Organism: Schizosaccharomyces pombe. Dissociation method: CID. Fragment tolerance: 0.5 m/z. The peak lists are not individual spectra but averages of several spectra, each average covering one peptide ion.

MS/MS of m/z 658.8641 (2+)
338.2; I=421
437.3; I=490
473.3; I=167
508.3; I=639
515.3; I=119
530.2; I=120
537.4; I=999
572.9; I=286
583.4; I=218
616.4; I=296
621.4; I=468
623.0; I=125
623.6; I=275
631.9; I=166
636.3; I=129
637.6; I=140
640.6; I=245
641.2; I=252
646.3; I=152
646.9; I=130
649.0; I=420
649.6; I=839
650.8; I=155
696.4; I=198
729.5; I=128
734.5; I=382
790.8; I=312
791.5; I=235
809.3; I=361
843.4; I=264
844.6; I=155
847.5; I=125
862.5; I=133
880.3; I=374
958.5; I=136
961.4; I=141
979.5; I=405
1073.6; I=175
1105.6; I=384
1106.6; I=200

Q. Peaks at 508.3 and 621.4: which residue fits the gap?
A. A difference of 113.1 is observed; it matches leucine or isoleucine (L/I), residue mass 113.1.

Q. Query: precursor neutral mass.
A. Mass (neutral) 1315.714 Da, computed as (m/z − 1.00728) × 2.

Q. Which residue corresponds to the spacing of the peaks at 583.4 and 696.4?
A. That is a gap of 113.0, so it matches leucine or isoleucine (L/I) (residue mass 113.1).

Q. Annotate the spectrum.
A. y2 = 338.2; y3 = 437.3; y4 = 508.3; y9^2 = 537.4; y10^2 = 572.9; b6 = 583.4; y5 = 621.4; precursor-H2O^2 = 649.6; b7 = 696.4; y6 = 734.5; b8-H2O = 791.5; y7 = 847.5; b9-H2O = 862.5; b10 = 979.5; y9 = 1073.6

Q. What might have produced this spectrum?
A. GDAPEILLAVYR (almost certain, 99%)

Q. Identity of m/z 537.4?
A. m/z 537.4 corresponds to y9^2, i.e. the last 9 residues (PEILLAVYR), charge 2+.

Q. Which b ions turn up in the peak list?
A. b6, b7 and b10.